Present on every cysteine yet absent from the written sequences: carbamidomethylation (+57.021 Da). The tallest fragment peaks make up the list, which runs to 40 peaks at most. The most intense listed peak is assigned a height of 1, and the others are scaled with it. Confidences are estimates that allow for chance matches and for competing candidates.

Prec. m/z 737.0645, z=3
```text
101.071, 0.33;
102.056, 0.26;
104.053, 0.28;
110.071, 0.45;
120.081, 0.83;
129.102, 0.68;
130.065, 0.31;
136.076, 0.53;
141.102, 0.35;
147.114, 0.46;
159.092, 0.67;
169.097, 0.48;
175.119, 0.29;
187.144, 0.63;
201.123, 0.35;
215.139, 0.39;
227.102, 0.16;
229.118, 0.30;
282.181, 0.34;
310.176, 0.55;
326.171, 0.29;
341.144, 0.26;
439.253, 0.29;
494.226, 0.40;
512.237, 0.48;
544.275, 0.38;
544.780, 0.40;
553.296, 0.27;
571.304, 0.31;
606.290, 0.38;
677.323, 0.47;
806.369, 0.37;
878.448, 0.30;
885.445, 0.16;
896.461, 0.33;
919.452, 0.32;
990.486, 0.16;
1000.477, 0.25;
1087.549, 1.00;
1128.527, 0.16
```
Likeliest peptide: TIQDLPEVLLPALEAALCDK
Assignment confidence: near certain, 99%
PTMs: only the fixed ones; Chemical formula: C98H165N23O32S; Intensity explained: 54%; Source protein: HEAT repeat-containing protein 4 (HEATR4, Q86WZ0); Position in protein: 522-541
Ion assignments: immonium Q at 101.071, immonium E at 102.056, y1-H2O at 129.102, y1 at 147.114, a2 at 187.144, b2 at 215.139, internal-LPA at 282.181, b3-NH3 at 326.171, internal-LPEV at 439.253, y10²⁺ at 544.275, y10²⁺+i at 544.780, b5-H2O at 553.296, b5 at 571.304, y5 at 606.290, y6 at 677.323, y7 at 806.369, b8-H2O at 878.448, b8 at 896.461, y8 at 919.452, y9 at 990.486, y10 at 1087.549

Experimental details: organism=Homo sapiens. The sample: material: ejaculated spermatozoa. Proteins were proteolysed with trypsin. Fragmentation technique: HCD.